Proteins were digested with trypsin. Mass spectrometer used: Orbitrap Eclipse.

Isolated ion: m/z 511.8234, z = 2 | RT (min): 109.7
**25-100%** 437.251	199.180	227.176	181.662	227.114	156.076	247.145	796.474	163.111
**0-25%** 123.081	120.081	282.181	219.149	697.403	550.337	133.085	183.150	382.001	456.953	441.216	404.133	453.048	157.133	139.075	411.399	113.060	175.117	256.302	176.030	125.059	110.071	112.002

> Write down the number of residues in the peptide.
9 amino acid residues.

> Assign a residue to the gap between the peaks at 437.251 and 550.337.
The residue mass of leucine or isoleucine (L/I) is 113.084, which matches the gap of 113.086.

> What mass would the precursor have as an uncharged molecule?
1021.632 Da = 2 × (m/z − 1.00728).

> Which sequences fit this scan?
  LLVFLPLAH | 99%

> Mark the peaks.
156.08 -> y1, 227.11 -> y2, 437.25 -> y4, 550.34 -> y5, 697.40 -> y6, 796.47 -> y7, 227.18 -> b2, 199.18 -> a2, 219.15 -> internal VF-CO, 247.15 -> internal VF, 282.18 -> internal PLA, 110.07 -> imm. H, 120.08 -> imm. F

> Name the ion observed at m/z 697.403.
mz=697.403; ion=y6; description=the last 6 residues (FLPLAH), charge 1+